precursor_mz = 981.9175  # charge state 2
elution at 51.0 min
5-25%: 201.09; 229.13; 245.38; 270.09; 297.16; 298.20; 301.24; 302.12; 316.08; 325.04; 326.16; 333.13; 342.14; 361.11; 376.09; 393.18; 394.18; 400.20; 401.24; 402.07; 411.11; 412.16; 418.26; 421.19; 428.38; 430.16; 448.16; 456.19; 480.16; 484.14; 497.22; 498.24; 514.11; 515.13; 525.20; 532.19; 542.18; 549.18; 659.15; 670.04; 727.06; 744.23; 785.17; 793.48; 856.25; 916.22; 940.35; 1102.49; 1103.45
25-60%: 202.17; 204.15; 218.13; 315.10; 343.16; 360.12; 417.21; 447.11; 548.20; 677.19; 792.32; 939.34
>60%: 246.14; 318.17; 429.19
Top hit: NMNSIADDYFDEMVNGK
Estimated confidence: confident
Close rivals: none close
Modified residues: none | Calculated monoisotopic mass: 1961.8135 Da | Explained intensity: 62% | Cleavages seen: 11 of 16 | Protein match: Alkaline phosphatase 3 (phoB, P19405) | Position in protein: 167-183 | Protein's organism: Bacillus subtilis | Precursor neutral mass: 1961.820 Da | Order not shown by the fragments: N1-M2, I5-D8, G16-K17
Ions assigned:
y2: 204.15
a2: 218.13
b2-NH3: 229.13
b2: 246.14
y3: 318.17
b3-H2O: 342.14
b3-NH3: 343.16
b3: 360.12
b3+i: 361.11
y4-NH3: 400.20
y4: 417.21
y4+i: 418.26
b4-H2O: 429.19
b4: 447.11
b4+i: 448.16
a5: 532.19
b5-H2O: 542.18
y5: 548.20
y5+i: 549.18
y6: 677.19
y7: 792.32
y7+i: 793.48
y8: 939.34
y8+i: 940.35
y9: 1102.49
y9+i: 1103.45

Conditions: organism=Bacillus subtilis subsp. subtilis NCIB 3610 = ATCC 6051 = DSM 10. The sample: strain: NCIB 3610; material: pellicle biofilm cells; time: 28 h. Proteins were digested with trypsin. Fragmentation was done with HCD. Fragment masses are of low resolution, good to about 0.5 m/z.